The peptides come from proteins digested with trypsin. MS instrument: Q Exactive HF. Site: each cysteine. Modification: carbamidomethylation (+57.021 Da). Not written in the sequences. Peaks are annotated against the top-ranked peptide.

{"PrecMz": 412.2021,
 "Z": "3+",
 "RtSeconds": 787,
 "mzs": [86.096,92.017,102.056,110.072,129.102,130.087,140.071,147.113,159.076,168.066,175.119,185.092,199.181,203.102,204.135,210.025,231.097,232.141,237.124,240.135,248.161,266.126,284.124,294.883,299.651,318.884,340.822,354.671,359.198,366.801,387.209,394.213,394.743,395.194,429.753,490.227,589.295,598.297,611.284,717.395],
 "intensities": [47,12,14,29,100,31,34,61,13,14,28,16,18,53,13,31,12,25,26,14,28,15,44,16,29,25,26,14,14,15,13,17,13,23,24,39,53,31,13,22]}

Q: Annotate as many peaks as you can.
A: 175.119 = y1, 232.141 = y2, 490.227 = y4, 589.295 = y5, 717.395 = y6, 359.198 = y6(2+), 231.097 = b2, 284.124 = b3-H2O, 203.102 = a2, 102.056 = imm(E)

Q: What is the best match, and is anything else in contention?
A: TEASEKVEEGR
Assignment confidence: 99%

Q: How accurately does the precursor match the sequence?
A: The calculated value is m/z 412.2018, and the resulting error is +0.6 ppm.

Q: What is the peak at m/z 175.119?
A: You are looking at y1 at m/z 175.119, which corresponds to the last residue (R), charge 1+.